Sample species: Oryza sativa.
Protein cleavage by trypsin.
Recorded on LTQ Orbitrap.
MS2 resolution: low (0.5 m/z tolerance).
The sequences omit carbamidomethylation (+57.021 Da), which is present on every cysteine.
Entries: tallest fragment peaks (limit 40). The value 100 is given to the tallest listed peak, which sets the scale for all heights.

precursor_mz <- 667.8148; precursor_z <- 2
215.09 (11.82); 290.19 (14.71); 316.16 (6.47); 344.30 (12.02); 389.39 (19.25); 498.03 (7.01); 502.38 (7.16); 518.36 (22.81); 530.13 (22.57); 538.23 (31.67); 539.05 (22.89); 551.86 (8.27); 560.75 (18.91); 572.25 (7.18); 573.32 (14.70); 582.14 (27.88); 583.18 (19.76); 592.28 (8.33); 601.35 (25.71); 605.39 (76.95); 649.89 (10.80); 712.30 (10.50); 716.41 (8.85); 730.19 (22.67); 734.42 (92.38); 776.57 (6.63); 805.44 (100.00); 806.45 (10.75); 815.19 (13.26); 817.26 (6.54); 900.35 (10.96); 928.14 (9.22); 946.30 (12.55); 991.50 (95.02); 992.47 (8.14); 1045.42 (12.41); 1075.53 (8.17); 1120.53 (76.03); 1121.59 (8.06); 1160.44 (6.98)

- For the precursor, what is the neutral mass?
  Multiplying (m/z − 1.00728) by 2 gives a neutral mass of 1333.615 Da.

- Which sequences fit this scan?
  TLEWAESEVDR (high)

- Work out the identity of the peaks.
  b_2 = 215.09, y_2 = 290.19, a_3 = 316.16, b_3 = 344.30, y_3 = 389.39, a_4 = 502.38, y_4 = 518.36, b_4 = 530.13, y_9-H2O²⁺ = 551.86, y_9²⁺ = 560.75, a_5 = 573.32, b_5 = 601.35, y_5 = 605.39, b_6-H2O = 712.30, y_6-H2O = 716.41, b_6 = 730.19, y_6 = 734.42, y_7 = 805.44, y_7+i = 806.45, b_7 = 817.26, b_8 = 946.30, y_8 = 991.50, y_8+i = 992.47, b_9 = 1045.42, y_9 = 1120.53, y_9+i = 1121.59, b_10 = 1160.44

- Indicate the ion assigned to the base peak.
  The peak at m/z 805.44 is the ion y_7, which here means the last 7 residues (AESEVDR), charge 1+.